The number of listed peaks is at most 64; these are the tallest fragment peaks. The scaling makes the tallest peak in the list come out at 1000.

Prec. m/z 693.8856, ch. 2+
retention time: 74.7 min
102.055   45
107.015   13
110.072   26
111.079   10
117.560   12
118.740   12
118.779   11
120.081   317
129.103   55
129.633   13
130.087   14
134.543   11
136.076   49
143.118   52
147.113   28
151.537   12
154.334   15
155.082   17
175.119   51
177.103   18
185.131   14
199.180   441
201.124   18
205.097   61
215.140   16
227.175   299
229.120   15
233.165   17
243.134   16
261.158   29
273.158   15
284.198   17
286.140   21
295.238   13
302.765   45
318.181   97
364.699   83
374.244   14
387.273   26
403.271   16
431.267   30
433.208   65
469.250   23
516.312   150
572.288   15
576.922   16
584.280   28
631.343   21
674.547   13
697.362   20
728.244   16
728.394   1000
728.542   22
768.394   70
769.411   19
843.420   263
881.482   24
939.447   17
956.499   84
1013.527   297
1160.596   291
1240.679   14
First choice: LLFGIDPDEVLR (secure, 99%)
Mods: none
Elemental formula: C64H103N15O19
Intensity explained: 83%
Ions assigned: y1 +R (175.12) | y3 +VL (387.27) | y4 +E (516.31) | y5 +D (631.34) | y6 +P (728.39) | y6++ (364.70) | y7 +D (843.42) | y8 +I (956.50) | y9 +G (1013.53) | y10 +F (1160.60) | b2 +LL (227.18) | b3 +F (374.24) | b4 +G (431.27) | y10-NH3++ (572.29) | a2 (199.18) | a4 (403.27) | FG-CO internal (177.10) | ID-CO internal (201.12) | FG internal (205.10) | ID internal (229.12) | LF-CO internal (233.17) | LF internal (261.16) | GID internal (286.14) | LFG internal (318.18) | FGID internal (433.21) | E immonium (102.06) | F immonium (120.08)

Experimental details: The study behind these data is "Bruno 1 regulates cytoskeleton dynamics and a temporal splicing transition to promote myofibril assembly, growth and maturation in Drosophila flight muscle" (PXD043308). Organism(s): Drosophila melanogaster. Conditions of this sample: material: flight muscle. Proteins were cut into peptides with trypsin. Instrument: Q Exactive HF, HCD.